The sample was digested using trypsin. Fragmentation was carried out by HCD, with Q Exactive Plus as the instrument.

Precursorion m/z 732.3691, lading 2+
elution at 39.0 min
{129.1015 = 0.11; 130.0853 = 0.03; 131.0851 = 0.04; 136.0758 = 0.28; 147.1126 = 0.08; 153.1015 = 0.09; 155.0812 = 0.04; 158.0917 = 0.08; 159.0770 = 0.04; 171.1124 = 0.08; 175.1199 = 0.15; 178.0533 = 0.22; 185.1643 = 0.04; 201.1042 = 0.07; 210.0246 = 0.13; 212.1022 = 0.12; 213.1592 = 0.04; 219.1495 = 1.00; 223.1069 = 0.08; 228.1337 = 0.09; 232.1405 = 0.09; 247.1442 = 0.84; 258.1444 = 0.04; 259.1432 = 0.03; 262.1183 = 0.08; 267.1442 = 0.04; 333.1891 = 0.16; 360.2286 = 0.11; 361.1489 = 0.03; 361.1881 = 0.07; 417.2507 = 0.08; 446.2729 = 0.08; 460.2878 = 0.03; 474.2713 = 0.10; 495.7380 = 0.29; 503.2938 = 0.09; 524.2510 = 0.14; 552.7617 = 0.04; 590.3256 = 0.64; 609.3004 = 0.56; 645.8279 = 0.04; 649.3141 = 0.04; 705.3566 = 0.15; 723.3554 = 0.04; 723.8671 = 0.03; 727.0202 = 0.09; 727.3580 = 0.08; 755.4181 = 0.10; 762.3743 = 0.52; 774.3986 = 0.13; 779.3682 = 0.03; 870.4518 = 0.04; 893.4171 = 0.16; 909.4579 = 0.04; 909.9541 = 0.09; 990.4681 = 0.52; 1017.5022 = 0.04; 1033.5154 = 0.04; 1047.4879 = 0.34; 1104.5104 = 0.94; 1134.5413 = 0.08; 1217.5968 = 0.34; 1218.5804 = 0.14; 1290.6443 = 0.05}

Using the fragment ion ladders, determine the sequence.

The uncharged mass of the precursor at m/z 732.3691 (2+) is 1462.724 Da.

For the y series, read from the C-terminus and start from water plus a proton (19.018):
y1 175.1199: +156.1021 = R
y2 232.1405: +57.0206 = G
y3 333.1891: +101.0486 = T
y4 446.2729: +113.0838 = L/I
y5 503.2938: +57.0209 = G
y6 590.3256: +87.0318 = S
y7 705.3566: +115.0310 = D
y8 762.3743: +57.0177 = G
y9 893.4171: +131.0428 = M
y10 990.4681: +97.0510 = P
y11 1047.4879: +57.0198 = G
y12 1104.5104: +57.0225 = G
y13 1217.5968: +113.0864 = L/I
How far from the last y ion to MH+? 246.13 = tentatively F + V, order unknown

b ions read from the N-terminal end; the starting point is a proton (1.007):
b2 247.1442: +246.1369 = tentatively F + V, order unknown
b3 360.2286: +113.0844 = L/I
b4 417.2507: +57.0221 = G
b5 474.2713: +57.0206 = G

Result: [246.1369 Da]LGGPMGDSGLTGR, incomplete where a mass is shown. Mass does not tell L from I, so L stands for either.

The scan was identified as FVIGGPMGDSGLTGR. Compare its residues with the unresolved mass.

The gap of 246.1369 is FV, calculated 246.137.
Calculated mass 1462.724 Da; observed 1462.724 Da.

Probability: 99%
Peak annotations:
  155.0812 internal GP
  158.0917 y1-NH3
  159.0770 internal TG
  171.1124 internal IG
  175.1199 y1
  185.1643 internal VI-CO
  212.1022 internal GGP
  213.1592 internal VI
  219.1495 a2
  228.1337 internal IGG
  232.1405 y2
  247.1442 b2
  258.1444 internal SGL
  333.1891 y3
  360.2286 b3
  417.2507 b4
  446.2729 y4
  474.2713 b5
  495.7380 y10++
  503.2938 y5
  524.2510 y11++
  552.7617 y12++
  590.3256 y6
  609.3004 y13++
  705.3566 y7
  762.3743 y8
  893.4171 y9
  990.4681 y10
  1047.4879 y11
  1104.5104 y12
  1217.5968 y13